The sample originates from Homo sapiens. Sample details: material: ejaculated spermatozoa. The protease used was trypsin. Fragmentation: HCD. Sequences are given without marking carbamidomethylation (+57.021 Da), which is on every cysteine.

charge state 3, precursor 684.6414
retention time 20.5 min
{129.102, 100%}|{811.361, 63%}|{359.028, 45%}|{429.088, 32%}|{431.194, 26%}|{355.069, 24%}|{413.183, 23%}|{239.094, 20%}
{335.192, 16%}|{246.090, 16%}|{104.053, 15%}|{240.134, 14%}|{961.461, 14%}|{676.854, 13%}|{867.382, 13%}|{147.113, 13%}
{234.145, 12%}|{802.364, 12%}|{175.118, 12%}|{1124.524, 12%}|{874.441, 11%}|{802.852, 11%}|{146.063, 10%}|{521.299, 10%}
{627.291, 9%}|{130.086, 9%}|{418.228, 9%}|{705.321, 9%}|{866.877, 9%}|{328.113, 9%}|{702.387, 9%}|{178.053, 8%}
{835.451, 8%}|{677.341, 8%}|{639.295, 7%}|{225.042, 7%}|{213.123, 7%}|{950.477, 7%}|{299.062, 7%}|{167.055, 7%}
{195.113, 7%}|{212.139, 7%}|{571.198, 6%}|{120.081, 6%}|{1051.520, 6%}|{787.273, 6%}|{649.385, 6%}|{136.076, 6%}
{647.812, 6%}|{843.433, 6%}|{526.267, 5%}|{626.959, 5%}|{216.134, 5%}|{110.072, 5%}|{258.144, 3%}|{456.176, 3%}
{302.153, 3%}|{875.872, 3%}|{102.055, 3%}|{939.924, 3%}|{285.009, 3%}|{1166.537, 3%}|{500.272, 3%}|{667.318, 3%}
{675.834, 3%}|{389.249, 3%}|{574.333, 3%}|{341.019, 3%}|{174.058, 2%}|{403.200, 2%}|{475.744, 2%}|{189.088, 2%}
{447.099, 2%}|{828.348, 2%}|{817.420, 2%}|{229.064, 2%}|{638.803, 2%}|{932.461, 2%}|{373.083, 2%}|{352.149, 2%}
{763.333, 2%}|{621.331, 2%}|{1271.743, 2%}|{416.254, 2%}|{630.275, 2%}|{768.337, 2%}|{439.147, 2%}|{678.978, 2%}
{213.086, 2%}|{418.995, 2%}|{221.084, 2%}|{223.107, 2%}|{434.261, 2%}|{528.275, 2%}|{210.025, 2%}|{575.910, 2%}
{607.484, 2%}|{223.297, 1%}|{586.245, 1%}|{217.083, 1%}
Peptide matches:
1) [Acetyl]-MKEPDDQDTDGEKSVTSK, very strong, 99%
Molecular formula: C82H134N22O37S
Calculated mass: 2050.9001 Da
Mass error: +1.1 ppm
Explained intensity: 58%
Stretches of unproven order: P4-D5, G11-E12
Peaks accounted for: {"y1-H2O": 129.102, "y15++": 811.361, "b3": 431.194, "b3-H2O": 413.183, "y3": 335.192, "Imm-M": 104.053, "int KE-H2O": 240.134, "y16-H2O++ 13C": 867.382, "y1": 147.113, "y2": 234.145, "y15-H2O++": 802.364, "y15-NH3++": 802.852, "a1": 146.063, "y5": 521.299, "y17+++ 13C": 627.291, "y1-NH3": 130.086, "y8++": 418.228, "y13++": 705.321, "y16-H2O++": 866.877, "int PDD": 328.113, "y8": 835.451, "y12-NH3++": 639.295, "y9": 950.477, "int PDDQD": 571.198, "y10": 1051.520, "y6": 649.385, "y12++": 647.812, "y10++": 526.267, "y17+++": 626.959, "y2-H2O": 216.134, "int KE": 258.144, "b2": 302.153, "y16++": 875.872, "Imm-E": 102.055, "y17++": 939.924, "y11": 1166.537, "b1": 174.058, "a3": 403.200, "y9++": 475.744, "int TS": 189.088, "y12-H2O++": 638.803, "y9-H2O": 932.461, "y4-H2O": 416.254, "int PD": 213.086, "y4": 434.261, "int DT": 217.083}